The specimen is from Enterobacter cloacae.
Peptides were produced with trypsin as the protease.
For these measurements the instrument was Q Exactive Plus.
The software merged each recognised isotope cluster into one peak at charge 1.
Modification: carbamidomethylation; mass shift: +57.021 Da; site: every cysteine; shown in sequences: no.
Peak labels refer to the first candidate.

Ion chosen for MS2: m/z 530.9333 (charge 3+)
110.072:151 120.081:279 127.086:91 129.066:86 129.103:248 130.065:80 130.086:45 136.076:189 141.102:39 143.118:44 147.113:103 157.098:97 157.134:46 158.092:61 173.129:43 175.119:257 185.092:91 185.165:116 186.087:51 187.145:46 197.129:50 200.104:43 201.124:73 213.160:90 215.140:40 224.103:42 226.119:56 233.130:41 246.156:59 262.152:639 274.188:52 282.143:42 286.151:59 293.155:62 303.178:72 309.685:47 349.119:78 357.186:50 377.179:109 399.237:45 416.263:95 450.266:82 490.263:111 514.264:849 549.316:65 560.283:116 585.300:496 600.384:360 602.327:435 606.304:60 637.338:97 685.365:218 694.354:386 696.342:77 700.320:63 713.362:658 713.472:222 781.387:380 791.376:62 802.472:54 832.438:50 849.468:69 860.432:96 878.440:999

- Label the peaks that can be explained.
  120.081 Imm-F, 157.098 internal PS-CO, 158.092 y1-NH3, 175.119 y1, 185.092 internal PS, 200.104 internal AQ, 226.119 internal QP, 262.152 y2, 286.151 b2, 293.155 b5++, 357.186 b6++, 377.179 y3, 399.237 b3, 490.263 y4, 514.264 b4, 585.300 b5, 637.338 y5, 685.365 a6, 694.354 y6, 696.342 b6-NH3, 713.362 b6, 781.387 y7, 860.432 y8-H2O, 878.440 y8

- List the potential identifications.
  RELDAQPSGFLDSR
Est. probability: 99%

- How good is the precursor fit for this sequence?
  The calculated m/z equals 530.9339; accordingly, the error equals -1.1 ppm.

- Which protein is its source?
  Exoribonuclease 2 (rnb, A0AA42UDK8), residues 454 to 467; number of other genes with the same peptide: 1.